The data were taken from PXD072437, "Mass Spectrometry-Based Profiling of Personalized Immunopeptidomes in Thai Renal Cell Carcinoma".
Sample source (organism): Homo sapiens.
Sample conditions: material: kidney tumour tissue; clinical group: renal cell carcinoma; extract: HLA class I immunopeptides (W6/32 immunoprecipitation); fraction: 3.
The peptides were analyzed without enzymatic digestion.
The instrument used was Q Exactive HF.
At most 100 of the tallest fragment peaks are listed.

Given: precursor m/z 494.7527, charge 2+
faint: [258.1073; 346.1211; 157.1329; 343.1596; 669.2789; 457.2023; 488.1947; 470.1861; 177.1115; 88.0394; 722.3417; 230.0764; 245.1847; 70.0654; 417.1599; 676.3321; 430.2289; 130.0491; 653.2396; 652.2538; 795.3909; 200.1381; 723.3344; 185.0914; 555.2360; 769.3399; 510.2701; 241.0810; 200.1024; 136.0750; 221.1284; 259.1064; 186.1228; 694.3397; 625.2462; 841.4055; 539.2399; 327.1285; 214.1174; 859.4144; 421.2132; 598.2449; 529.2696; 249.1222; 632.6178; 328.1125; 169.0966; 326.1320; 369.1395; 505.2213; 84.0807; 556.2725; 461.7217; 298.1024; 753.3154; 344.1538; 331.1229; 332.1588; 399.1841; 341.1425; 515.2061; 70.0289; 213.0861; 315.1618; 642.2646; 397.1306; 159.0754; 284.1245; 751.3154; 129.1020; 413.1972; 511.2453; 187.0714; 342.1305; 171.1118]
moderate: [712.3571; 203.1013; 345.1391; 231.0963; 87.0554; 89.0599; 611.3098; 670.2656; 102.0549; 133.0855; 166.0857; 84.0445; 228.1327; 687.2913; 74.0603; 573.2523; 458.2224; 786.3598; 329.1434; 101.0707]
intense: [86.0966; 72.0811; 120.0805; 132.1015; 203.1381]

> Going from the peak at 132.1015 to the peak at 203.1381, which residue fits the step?
The residue matching the gap of 71.0366 is alanine (A), residue mass 71.0371.

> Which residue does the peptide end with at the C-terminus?
L/I (leucine or isoleucine).

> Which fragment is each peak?
y(1)+ +L at 132.1015, y(2)+ +A at 203.1381, b(2)+ +TE at 231.0963, b(3)+ +N at 345.1391, b(4)+ +L at 458.2224, b(5)+ +D at 573.2523, b(6)+ +N at 687.2913, b(7)+ +V at 786.3598, b(2)-H2O+ at 213.0861, b(3)-H2O+ at 327.1285, b(3)-NH3+ at 328.1125, b(5)-H2O+ at 555.2360, b(6)-H2O+ at 669.2789, b(6)-NH3+ at 670.2656, b(7)-NH3+ at 769.3399, a(1)+ at 74.0603, a(2)+ at 203.1013, a(4)+ at 430.2289, internal-VA at 171.1118, internal-NV-CO at 186.1228, internal-NL-CO at 200.1381, internal-NV at 214.1174, internal-NL at 228.1327, internal-DN at 230.0764, internal-DNV at 329.1434, internal-NLD at 343.1596, internal-NLDN at 457.2023, immonium V at 72.0811, immonium E-H2O at 84.0445, immonium L/I at 86.0966, immonium N at 87.0554, immonium D at 88.0394, immonium E at 102.0549

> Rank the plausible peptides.
TENLDNVAL, probability 99%

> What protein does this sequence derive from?
Ankyrin-2 (ANK2, Q01484), residues 951 to 959.